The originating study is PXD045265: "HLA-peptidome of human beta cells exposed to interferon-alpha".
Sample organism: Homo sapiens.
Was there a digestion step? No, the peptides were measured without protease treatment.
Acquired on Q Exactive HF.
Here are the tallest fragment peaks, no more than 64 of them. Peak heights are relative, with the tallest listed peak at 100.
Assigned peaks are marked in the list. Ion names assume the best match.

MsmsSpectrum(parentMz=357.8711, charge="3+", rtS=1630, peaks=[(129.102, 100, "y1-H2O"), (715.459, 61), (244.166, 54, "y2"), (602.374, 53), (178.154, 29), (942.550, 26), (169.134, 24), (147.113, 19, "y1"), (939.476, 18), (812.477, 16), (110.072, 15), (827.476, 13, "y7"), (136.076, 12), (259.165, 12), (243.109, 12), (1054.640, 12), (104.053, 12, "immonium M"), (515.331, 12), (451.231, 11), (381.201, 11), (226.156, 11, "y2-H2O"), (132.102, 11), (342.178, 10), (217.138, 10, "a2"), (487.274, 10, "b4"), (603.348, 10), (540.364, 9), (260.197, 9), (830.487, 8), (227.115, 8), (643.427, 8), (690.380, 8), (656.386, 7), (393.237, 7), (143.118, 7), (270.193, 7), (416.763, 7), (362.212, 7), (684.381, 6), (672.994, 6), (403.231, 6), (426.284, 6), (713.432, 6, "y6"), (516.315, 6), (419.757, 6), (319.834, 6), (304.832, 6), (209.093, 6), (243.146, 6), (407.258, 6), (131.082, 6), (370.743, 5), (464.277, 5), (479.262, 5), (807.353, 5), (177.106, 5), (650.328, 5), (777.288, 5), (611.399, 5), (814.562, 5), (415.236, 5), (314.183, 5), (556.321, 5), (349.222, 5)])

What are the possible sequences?
- LMNKNQVPK	0.99

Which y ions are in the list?
y1, y2, y6 and y7.

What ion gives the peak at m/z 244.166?
For m/z 244.166, the assignment is y2: the last 2 residues (PK), charge 1+.

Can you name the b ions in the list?
b4.